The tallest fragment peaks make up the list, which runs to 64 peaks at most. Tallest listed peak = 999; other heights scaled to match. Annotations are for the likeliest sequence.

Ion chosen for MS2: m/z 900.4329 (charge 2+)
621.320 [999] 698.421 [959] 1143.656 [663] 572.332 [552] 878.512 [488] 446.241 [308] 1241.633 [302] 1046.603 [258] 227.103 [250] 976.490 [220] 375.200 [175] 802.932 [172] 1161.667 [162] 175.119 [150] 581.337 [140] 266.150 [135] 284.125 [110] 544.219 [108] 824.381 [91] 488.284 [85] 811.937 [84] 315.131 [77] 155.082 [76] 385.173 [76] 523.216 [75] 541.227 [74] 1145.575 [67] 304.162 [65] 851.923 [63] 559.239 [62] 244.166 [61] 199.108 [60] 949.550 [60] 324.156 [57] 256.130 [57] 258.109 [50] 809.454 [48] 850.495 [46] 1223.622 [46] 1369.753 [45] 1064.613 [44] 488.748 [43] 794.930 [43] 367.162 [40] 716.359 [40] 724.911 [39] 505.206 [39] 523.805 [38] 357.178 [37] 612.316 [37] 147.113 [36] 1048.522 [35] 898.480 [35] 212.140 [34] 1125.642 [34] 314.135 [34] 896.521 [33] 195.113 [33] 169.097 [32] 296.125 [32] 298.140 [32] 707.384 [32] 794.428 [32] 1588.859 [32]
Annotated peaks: 175.119: y1 | 304.162: y2 | 375.200: y3 | 488.284: y4 | 698.421: y6 | 976.490: y8 | 488.748: y8^2 | 1241.633: y11 | 621.320: y11^2 | 559.239: b6 | 824.381: b9 | 878.512: y8-H3PO4 | 949.550: y9-H3PO4 | 1046.603: y10-H3PO4 | 523.805: y10-H3PO4^2 | 1143.656: y11-H3PO4 | 1223.622: y11-H2O | 572.332: y11-H3PO4^2 | 612.316: y11-H2O^2 | 1369.753: y13-H3PO4 | 258.109: b3-H2O | 315.131: b4-H2O | 541.227: b6-H2O | 155.082: internal GP | 169.097: internal PA | 195.113: internal PP | 199.108: internal PE-CO | 227.103: internal PE | 256.130: internal TGP | 266.150: internal PPA | 284.125: internal GPE | 324.156: internal PEP | 385.173: internal TGPE | 544.219: internal PPAPT[+79.9663]
Top hit: SSTGPEPPAPT[+79.9663]PLLAER
Assignment confidence: 99%
Also possible: n/a
Order not shown by the fragments: S1-E6, P7-A9, P10-T11, P12-L13

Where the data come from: The study's record names Saccharomyces cerevisiae and Homo sapiens. Sample details: extract: phosphopeptides (Fe(III)-IMAC enrichment). Instrument used: Orbitrap Fusion Lumos.